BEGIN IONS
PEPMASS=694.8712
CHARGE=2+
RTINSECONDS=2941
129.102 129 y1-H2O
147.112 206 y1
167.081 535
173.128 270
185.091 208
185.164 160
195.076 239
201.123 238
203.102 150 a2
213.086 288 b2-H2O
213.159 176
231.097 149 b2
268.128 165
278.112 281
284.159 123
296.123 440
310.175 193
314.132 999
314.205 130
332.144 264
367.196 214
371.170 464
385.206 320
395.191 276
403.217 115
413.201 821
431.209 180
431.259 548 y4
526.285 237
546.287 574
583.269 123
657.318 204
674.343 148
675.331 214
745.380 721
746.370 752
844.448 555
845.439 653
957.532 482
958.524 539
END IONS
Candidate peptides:
  TELGNSDLKGNLK (prob. 70%)

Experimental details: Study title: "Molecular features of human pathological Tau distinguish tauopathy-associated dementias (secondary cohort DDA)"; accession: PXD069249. The sample is from Homo sapiens. Brain homogenised, sarkosyl-insoluble fraction isolated, FASP digestion with trypsin, C18 desalting; nanoLC (120 min gradient, C18) on Q Exactive, label-free DDA with HCD. Sample conditions: material: brain tissue, Brodmann area 39; extract: sarkosyl-insoluble fraction; clinical group: progressive supranuclear palsy. enzyme=trypsin. Instrument: Q Exactive HF, HCD.